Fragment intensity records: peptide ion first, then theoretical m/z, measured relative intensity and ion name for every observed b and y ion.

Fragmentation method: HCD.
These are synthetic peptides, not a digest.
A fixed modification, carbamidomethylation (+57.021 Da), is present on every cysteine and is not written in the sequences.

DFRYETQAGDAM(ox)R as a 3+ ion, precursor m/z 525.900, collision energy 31
175.119 0.19 [y(1)],
197.099 0.02 [y(3)^2],
254.613 0.03 [y(4)^2],
263.103 0.05 [b(2)],
283.124 0.06 [y(5)^2],
318.642 0.08 [y(6)^2],
322.154 0.05 [y(2)],
356.158 0.07 [b(5)^2],
382.671 0.01 [y(7)^2],
393.191 0.37 [y(3)],
406.682 0.20 [b(6)^2],
419.204 0.17 [b(3)],
433.195 0.01 [y(8)^2],
470.712 0.09 [b(7)^2],
497.717 0.04 [y(9)^2],
506.230 0.06 [b(8)^2],
508.218 0.25 [y(4)],
565.240 1.00 [y(5)],
582.267 0.12 [b(4)],
592.254 0.02 [b(10)^2],
636.277 0.79 [y(6)],
657.299 0.05 [y(11)^2],
711.310 0.53 [b(5)],
764.336 0.08 [y(7)],
812.357 0.29 [b(6)],
865.383 0.02 [y(8)],
940.416 0.19 [b(7)],
1011.453 0.02 [b(8)]

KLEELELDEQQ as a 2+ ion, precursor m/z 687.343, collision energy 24
147.076 1.00 [y(1)],
242.186 0.06 [b(2)],
275.135 0.09 [y(2)],
371.229 0.03 [b(3)],
404.178 0.02 [y(3)],
485.758 0.02 [b(8)^2],
500.271 0.05 [b(4)],
519.205 0.04 [y(4)],
550.280 0.05 [b(9)^2],
613.356 0.14 [b(5)],
632.289 0.05 [y(5)],
742.398 0.15 [b(6)],
761.331 0.04 [y(6)],
855.482 0.19 [b(7)],
970.509 0.13 [b(8)],
1099.552 0.17 [b(9)],
1227.610 0.27 [b(10)]

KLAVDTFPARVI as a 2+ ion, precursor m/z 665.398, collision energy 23
242.186 0.33 [b(2)],
313.223 0.25 [b(3)],
387.271 0.04 [y(3)],
412.292 0.47 [b(4)],
527.319 0.60 [b(5)],
550.317 0.24 [b(10)^2],
555.361 0.86 [y(5)],
599.851 0.37 [b(11)^2],
601.351 0.10 [y(11)^2],
628.366 0.15 [b(6)],
702.430 0.34 [y(6)],
775.435 0.39 [b(7)],
803.477 0.78 [y(7)],
918.504 0.92 [y(8)],
1017.573 0.44 [y(9)],
1088.610 1.00 [y(10)],
1201.694 0.43 [y(11)]

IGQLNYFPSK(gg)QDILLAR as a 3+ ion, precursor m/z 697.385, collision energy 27
171.113 0.06 [b(2)],
175.119 0.05 [y(1)],
246.156 0.08 [y(2)],
299.171 0.31 [b(3)],
359.240 0.11 [y(3)],
412.255 0.04 [b(4)],
414.751 0.01 [y(7)^2],
472.324 0.20 [y(4)],
526.298 0.04 [b(5)],
535.819 0.08 [y(8)^2],
579.336 0.06 [y(9)^2],
585.408 0.15 [y(5)],
627.862 1.00 [y(10)^2],
689.362 0.07 [b(6)],
700.435 0.27 [y(6)],
701.396 0.48 [y(11)^2],
753.373 0.02 [b(12)^2],
782.928 0.09 [y(12)^2],
828.494 0.27 [y(7)],
836.430 0.11 [b(7)],
839.949 0.17 [y(13)^2],
896.491 0.18 [y(14)^2],
960.521 0.03 [y(15)^2],
989.031 0.19 [y(16)^2],
1020.515 0.02 [b(9)],
1070.632 0.06 [y(8)],
1157.664 0.06 [y(9)],
1254.716 0.35 [y(10)],
1401.785 0.05 [y(11)]

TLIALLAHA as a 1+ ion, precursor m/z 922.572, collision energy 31
215.139 0.54 [b(2)],
227.114 0.81 [y(2)],
298.151 0.59 [y(3)],
328.223 0.43 [b(3)],
399.260 0.81 [b(4)],
411.235 0.90 [y(4)],
512.344 1.00 [b(5)],
625.428 0.53 [b(6)]

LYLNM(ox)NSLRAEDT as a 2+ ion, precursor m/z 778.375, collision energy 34
120.066 0.13 [y(1)],
235.092 0.11 [y(2)],
277.155 1.00 [b(2)],
390.239 0.05 [b(3)],
504.282 0.01 [b(4)],
591.273 0.24 [y(5)],
651.317 0.02 [b(5)],
704.357 0.17 [y(6)],
791.389 0.20 [y(7)],
905.432 0.34 [y(8)],
1052.468 0.12 [y(9)],
1166.511 0.21 [y(10)],
1279.595 0.10 [y(11)]

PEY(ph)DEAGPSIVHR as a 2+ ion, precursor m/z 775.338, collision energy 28
175.119 0.28 [y(1)],
227.103 0.18 [b(2)],
312.178 0.29 [y(2)],
411.246 0.38 [y(3)],
470.132 0.25 [b(3)],
524.330 0.07 [y(4)],
585.159 0.47 [b(4)],
662.290 0.24 [y(11)^2],
708.415 0.40 [y(6)],
714.202 0.37 [b(5)],
765.437 1.00 [y(7)],
785.239 0.33 [b(6)],
836.474 0.63 [y(8)],
842.260 0.12 [b(7)],
965.516 0.27 [y(9)],
1080.543 0.24 [y(10)],
1323.573 0.33 [y(11)],
1375.557 0.15 [b(12)]